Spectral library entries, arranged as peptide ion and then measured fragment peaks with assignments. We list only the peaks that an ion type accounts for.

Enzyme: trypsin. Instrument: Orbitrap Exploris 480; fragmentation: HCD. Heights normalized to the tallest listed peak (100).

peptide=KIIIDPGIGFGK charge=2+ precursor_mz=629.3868
101.108 6 a(1)
120.081 10 imm(F)
129.102 76 y(1)-H2O
147.113 5 y(1)
171.114 7 int. GI
199.181 8 int. II-CO
204.135 6 y(2)
225.161 6 b(2)-NH3
227.177 6 int. II
242.185 9 b(2)
327.274 6 a(3)
337.260 4 b(3)-H2O
351.201 4 y(3)
355.270 22 b(3)
408.226 15 y(4)
468.360 6 b(4)
521.311 4 y(5)
583.382 14 b(5)
620.866 4 precursor-NH3++
675.384 100 y(7)
790.412 23 y(8)
903.500 25 y(9)
1016.577 49 y(10)
1129.674 18 y(11)
Assignment confidence: 90%